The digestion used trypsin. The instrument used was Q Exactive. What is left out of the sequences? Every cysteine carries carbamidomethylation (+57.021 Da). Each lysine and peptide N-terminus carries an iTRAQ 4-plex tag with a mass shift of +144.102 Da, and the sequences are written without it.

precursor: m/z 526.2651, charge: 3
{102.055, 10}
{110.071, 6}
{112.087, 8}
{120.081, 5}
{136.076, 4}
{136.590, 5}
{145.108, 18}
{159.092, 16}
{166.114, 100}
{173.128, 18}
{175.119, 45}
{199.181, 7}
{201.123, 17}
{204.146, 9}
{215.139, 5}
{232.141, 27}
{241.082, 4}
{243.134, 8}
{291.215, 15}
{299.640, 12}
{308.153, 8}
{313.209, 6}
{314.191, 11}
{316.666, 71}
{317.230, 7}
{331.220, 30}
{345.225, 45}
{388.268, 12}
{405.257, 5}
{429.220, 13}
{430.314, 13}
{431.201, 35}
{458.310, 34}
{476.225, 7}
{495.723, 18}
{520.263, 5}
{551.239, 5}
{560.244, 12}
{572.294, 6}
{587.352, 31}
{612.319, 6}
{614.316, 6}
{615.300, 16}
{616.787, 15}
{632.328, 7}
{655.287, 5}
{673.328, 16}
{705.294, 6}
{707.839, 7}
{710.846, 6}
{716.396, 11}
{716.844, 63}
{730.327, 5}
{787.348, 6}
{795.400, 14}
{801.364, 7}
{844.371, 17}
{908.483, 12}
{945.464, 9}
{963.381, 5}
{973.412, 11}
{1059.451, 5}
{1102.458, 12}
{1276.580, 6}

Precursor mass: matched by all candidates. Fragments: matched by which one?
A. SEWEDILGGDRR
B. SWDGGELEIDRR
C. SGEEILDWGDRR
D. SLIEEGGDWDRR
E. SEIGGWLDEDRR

D

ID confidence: near certain
Labelled peaks: y1 (175.119); y2 (331.220); y2 2+ (166.114); y4 (632.328); y4 2+ (316.666); y7 2+ (431.201); y8 2+ (495.723); y9 2+ (560.244); y10 2+ (616.787); y11 2+ (673.328); b1 (232.141); b2 (345.225); b3 (458.310); b4 (587.352); b5 (716.396); b8 (945.464); y2-H2O (313.209); y2-NH3 (314.191); y3-NH3 (429.220); y4-H2O (614.316); y4-NH3 (615.300); y4-NH3 2+ (308.153); y5-NH3 (730.327); y6-NH3 (787.348); y7-NH3 (844.371); y8-NH3 (973.412); y9-NH3 (1102.458); y9-H2O 2+ (551.239); a1 (204.146); a2 (317.230); a3 (430.314); precursor-H2O 3+ (520.263); int. IE-CO (215.139); int. IE (243.134); Imm-E (102.055); Imm-R-NH3 (112.087); Imm-W (159.092); tag ion (145.108)